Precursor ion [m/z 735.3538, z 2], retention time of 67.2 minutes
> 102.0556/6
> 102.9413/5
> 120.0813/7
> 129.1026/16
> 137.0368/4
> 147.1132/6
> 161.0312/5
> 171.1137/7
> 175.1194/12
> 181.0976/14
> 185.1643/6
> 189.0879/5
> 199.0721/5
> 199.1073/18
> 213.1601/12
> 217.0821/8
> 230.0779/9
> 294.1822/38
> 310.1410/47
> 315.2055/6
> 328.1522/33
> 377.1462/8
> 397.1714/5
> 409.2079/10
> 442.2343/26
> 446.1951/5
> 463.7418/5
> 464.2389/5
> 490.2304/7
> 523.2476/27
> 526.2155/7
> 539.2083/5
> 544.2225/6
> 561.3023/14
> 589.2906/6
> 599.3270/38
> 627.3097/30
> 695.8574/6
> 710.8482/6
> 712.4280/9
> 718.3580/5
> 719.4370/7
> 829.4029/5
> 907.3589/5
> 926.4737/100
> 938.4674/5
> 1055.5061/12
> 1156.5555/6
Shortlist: {"SEPTEPTEPAGAAGR": 0.99}
Calculated mass: 1468.6794 Da; Error: +9.3 ppm; Intensity explained: 52%; From protein: Uncharacterized protein (4933427D06Rik, Q8CDD1); Position in protein: 60-74; Observed mass: 1468.693 Da; Residues whose order the peaks leave open: S1-E2, T7-E8, P9-G14
Peaks accounted for: 102.0556 -> imm. E | 175.1194 -> y(1) | 189.0879 -> a(2) | 199.0721 -> b(2)-H2O | 217.0821 -> b(2) | 310.1410 -> int. EPT-H2O | 328.1522 -> int. EPT | 397.1714 -> b(4)-H2O | 463.7418 -> y(10)++ | 464.2389 -> y(10)++ isotope | 526.2155 -> b(5)-H2O | 544.2225 -> b(5) | 599.3270 -> y(7) | 627.3097 -> y(13)++ | 829.4029 -> y(9) | 926.4737 -> y(10) | 1055.5061 -> y(11) | 1156.5555 -> y(12)

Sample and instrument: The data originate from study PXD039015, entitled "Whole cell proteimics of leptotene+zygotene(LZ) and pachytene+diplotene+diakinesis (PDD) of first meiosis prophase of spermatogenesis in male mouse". Source organism: Mus musculus. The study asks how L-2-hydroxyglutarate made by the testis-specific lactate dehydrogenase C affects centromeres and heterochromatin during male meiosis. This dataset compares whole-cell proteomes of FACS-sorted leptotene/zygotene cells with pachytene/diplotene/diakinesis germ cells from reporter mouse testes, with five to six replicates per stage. The digestion used trypsin. Fragmentation was carried out by HCD, with Q Exactive Plus as the instrument.